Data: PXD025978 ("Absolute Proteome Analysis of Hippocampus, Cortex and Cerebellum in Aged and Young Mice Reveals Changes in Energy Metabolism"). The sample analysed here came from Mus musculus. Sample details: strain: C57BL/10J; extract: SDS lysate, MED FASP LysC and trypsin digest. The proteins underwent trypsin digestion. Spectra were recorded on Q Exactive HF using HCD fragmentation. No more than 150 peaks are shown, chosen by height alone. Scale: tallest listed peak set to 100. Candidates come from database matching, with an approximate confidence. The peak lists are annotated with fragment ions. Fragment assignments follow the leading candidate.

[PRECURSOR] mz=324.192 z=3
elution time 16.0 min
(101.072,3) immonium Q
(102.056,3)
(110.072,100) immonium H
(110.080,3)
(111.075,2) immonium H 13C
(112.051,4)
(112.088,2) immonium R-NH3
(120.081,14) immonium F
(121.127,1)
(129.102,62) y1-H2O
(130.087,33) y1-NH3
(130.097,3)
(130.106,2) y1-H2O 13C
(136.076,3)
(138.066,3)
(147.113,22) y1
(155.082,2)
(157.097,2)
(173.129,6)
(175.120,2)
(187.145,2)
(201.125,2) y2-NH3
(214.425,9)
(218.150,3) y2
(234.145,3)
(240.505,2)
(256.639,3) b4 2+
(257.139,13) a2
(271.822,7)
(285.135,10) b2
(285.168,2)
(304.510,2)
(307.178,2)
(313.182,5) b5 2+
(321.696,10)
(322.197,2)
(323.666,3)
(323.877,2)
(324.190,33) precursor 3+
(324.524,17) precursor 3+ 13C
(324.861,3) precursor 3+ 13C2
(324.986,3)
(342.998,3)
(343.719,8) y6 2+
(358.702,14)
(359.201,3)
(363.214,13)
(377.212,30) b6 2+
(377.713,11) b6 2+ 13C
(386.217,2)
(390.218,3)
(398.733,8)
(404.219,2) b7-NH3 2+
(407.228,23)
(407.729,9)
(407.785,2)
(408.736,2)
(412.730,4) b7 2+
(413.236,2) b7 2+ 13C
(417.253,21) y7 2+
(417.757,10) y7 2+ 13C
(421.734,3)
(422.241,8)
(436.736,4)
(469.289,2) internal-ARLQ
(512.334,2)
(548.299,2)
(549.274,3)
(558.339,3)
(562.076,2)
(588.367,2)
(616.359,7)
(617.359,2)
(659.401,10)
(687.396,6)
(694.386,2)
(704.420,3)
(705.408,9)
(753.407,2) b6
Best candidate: HFARLQAK
Certainty: 99%
Modified residues: none | Molecular formula: C44H71N15O10 | Monoisotopic mass: 969.5508 Da | Intensity explained: 65%